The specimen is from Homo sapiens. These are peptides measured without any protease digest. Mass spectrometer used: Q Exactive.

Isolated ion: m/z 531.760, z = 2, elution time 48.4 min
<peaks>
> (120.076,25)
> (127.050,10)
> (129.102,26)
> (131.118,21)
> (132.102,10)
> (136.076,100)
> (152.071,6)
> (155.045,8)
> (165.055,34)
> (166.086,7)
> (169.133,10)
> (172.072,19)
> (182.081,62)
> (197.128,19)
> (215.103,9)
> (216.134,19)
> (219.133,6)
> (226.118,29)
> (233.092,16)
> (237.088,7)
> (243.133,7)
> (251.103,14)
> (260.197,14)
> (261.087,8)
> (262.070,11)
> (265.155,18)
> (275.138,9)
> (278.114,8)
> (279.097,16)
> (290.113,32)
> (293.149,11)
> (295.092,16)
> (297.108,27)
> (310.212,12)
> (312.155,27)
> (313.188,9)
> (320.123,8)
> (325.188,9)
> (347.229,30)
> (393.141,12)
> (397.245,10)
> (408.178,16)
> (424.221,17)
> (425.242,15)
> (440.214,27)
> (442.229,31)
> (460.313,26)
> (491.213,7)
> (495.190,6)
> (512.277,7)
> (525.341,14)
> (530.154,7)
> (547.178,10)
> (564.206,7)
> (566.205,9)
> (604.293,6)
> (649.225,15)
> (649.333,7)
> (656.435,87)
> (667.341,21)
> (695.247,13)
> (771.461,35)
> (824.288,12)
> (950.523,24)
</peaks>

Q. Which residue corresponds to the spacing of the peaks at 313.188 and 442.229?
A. The residue mass of glutamate (E) is 129.043, which matches the gap of 129.041.

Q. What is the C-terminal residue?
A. Tyrosine, symbol Y.

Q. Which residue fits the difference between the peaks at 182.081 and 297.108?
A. Peak-to-peak difference 115.027; matches aspartate (D), residue mass 115.027.

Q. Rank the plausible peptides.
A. QALEPQVDY
Estimated probability: 99%

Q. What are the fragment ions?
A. 136.076 (imm Y); 182.081 (y1); 279.097 (y2-H2O); 297.108 (y2); 313.188 (b3); 325.188 (internal PQV); 424.221 (b4-H2O); 440.214 (internal PQVD); 442.229 (b4); 649.333 (b6-H2O); 667.341 (b6)